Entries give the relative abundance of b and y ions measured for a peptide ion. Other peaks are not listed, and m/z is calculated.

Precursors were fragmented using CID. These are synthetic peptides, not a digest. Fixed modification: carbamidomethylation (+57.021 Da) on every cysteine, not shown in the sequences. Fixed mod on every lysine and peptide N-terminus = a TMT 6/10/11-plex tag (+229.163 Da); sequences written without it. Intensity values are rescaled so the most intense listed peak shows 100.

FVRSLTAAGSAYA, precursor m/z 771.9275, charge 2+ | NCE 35
[253.118,3] (y2+) / [377.239,3] (b1+) / [467.290,2] (b6++) / [476.307,3] (b2+)
[502.808,3] (b7++) / [538.327,9] (b8++) / [539.246,1] (y6+) / [566.837,14] (b9++)
[610.283,69] (y7+) / [632.408,8] (b3+) / [645.872,100] (b11++) / [719.440,2] (b4+)
[727.404,93] (b12++) / [832.524,3] (b5+) / [933.572,4] (b6+) / [1004.609,7] (b7+)
[1067.548,3] (y11+) / [1075.646,8] (b8+) / [1132.668,6] (b9+) / [1166.616,4] (y12+)
[1219.700,6] (b10+) / [1290.737,15] (b11+)

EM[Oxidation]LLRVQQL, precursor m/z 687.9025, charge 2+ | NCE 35
[260.160,16] (y2+) / [359.213,78] (b1+) / [388.219,7] (y3+) / [435.282,13] (y7++)
[444.762,36] (b5++) / [487.287,11] (y4+) / [494.297,7] (b6++) / [506.248,20] (b2+)
[508.800,2] (y8++) / [558.326,78] (b7++) / [619.332,42] (b3+) / [622.355,100] (b8++)
[643.389,49] (y5+) / [732.416,47] (b4+) / [756.473,42] (y6+) / [869.557,42] (y7+)
[888.517,22] (b5+) / [987.586,18] (b6+) / [1016.592,47] (y8+) / [1115.644,22] (b7+)

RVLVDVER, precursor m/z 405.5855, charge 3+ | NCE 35
[175.119,69] (y1+) / [193.639,17] (b1++) / [243.174,10] (b2++) / [299.716,16] (b3++)
[304.162,9] (y2+) / [309.166,2] (y5++) / [349.250,15] (b4++) / [386.271,11] (b1+)
[406.763,11] (b5++) / [456.297,29] (b6++) / [485.340,1] (b2+) / [518.257,55] (y4+)
[520.819,100] (b7++) / [598.424,3] (b3+) / [617.325,18] (y5+) / [697.492,4] (b4+)
[730.409,5] (y6+) / [812.519,2] (b5+) / [829.478,3] (y7+) / [911.588,2] (b6+)

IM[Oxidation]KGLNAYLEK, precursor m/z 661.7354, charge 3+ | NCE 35
[343.254,8] (b1+) / [376.276,65] (y1+) / [424.277,2] (b3++) / [452.788,3] (b4++)
[490.290,3] (b2+) / [505.318,31] (y2+) / [509.330,14] (b5++) / [566.352,35] (b6++)
[568.829,2] (y8++) / [601.870,44] (b7++) / [618.402,40] (y3+) / [683.402,33] (b8++)
[739.944,29] (b9++) / [747.458,15] (y9++) / [781.466,34] (y4+) / [804.465,100] (b10++)
[820.976,19] (y10++) / [852.503,16] (y5+) / [904.569,18] (b4+) / [966.546,14] (y6+)
[1079.630,2] (y7+) / [1136.651,2] (y8+)

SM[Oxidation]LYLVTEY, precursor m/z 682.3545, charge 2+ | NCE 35
[311.124,5] (y2+) / [412.171,37] (y3+) / [511.240,11] (y4+) / [577.322,13] (b3+)
[624.324,8] (y5+) / [740.385,13] (b4+) / [853.469,26] (b5+) / [952.538,100] (b6+)
[1053.585,21] (b7+) / [1182.628,5] (b8+)

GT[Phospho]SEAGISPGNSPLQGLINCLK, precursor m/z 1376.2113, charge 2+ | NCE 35
[468.206,8] (b2+) / [489.360,6] (y2+) / [649.390,10] (y3+) / [684.280,11] (b4+)
[755.317,15] (b5+) / [763.433,35] (y4+) / [812.339,12] (b6+) / [821.961,1] (y13++)
[870.487,8] (y14++) / [876.517,19] (y5+) / [914.003,42] (y15++) / [925.423,32] (b7+)
[970.545,2] (y16++) / [989.602,7] (y6+) / [999.056,2] (y17++) / [1012.455,7] (b8+)
[1034.575,3] (y18++) / [1046.623,49] (y7+) / [1099.096,1] (y19++) / [1109.508,3] (b9+)
[1142.612,2] (y20++) / [1166.529,3] (b10+) / [1174.682,19] (y8+) / [1233.119,3] (y21++)
[1280.572,13] (b11+) / [1287.766,8] (y9+) / [1384.818,37] (y10+) / [1471.850,35] (y11+)
[1577.741,5] (b14+) / [1585.893,10] (y12+) / [1642.915,14] (y13+) / [1705.800,11] (b15+)
[1739.968,100] (y14+) / [1762.821,2] (b16+) / [1827.000,63] (y15+) / [1875.905,4] (b17+)
[1940.084,4] (y16+) / [1988.989,7] (b18+) / [1997.105,17] (y17+)

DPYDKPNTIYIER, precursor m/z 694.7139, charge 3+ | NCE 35
[345.197,28] (b1+) / [539.303,17] (b5++) / [580.309,4] (y4+) / [605.313,2] (b3+)
[644.851,5] (b7++) / [681.901,50] (y9++) / [695.374,1] (b8++) / [720.340,51] (b4+)
[739.414,4] (y10++) / [751.916,15] (b9++) / [794.441,2] (y6+) / [820.946,2] (y11++)
[833.448,20] (b10++) / [869.472,100] (y12++) / [889.990,9] (b11++) / [908.484,2] (y7+)
[954.511,26] (b12++) / [1005.536,9] (y8+)

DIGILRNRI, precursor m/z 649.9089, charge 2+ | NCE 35
[345.197,26] (b1+) / [402.246,2] (y3+) / [421.272,31] (y7++) / [449.290,2] (b6++)
[458.281,3] (b2+) / [477.814,97] (y8++) / [506.311,5] (b7++) / [515.303,8] (b3+)
[558.347,4] (y4+) / [584.362,100] (b8++) / [628.387,33] (b4+) / [671.431,2] (y5+)
[741.471,3] (b5+) / [784.515,3] (y6+) / [841.537,6] (y7+) / [897.572,9] (b6+)
[954.621,17] (y8+) / [1011.615,2] (b7+)

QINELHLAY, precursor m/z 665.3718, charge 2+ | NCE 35
[358.229,1] (b1+) / [482.774,100] (b6++) / [503.261,4] (y4+) / [539.316,81] (b7++)
[574.835,92] (b8++) / [585.356,1] (b3+) / [616.345,3] (y5+) / [714.398,11] (b4+)
[827.482,30] (b5+) / [964.541,6] (b6+)

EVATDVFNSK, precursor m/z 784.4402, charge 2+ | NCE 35
[359.213,32] (b1+) / [376.276,9] (y1+) / [458.281,25] (b2+) / [463.308,15] (y2+)
[529.318,22] (b3+) / [577.351,18] (y3+) / [630.366,10] (b4+) / [724.419,36] (y4+)
[745.393,100] (b5+) / [823.488,75] (y5+) / [844.461,27] (b6+) / [938.514,19] (y6+)
[991.530,15] (b7+) / [1039.562,31] (y7+) / [1105.573,11] (b8+) / [1110.599,37] (y8+)
[1192.605,7] (b9+) / [1209.668,31] (y9+)

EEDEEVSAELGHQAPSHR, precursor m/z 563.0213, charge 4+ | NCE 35
[175.119,1] (y1+) / [248.635,8] (y4++) / [359.213,1] (b1+) / [377.860,3] (y10+++)
[399.210,3] (y3+) / [401.539,3] (y11+++) / [416.712,3] (y7++) / [445.223,26] (y8++)
[488.255,6] (b2+) / [496.263,25] (y4+) / [501.765,12] (y9++) / [506.587,7] (y14+++)
[549.601,7] (y15+++) / [566.286,1] (y10++) / [567.300,3] (y5+) / [587.943,1] (y16+++)
[601.805,28] (y11++) / [603.282,12] (b3+) / [630.957,1] (y17+++) / [645.321,100] (y12++)
[692.322,4] (b17+++) / [695.358,29] (y6+) / [732.325,14] (b4+) / [759.376,11] (y14++)
[777.860,3] (b12++) / [832.417,3] (y7+) / [841.889,11] (b13++) / [861.368,50] (b5+)
[877.408,6] (b14++) / [960.436,8] (b6+)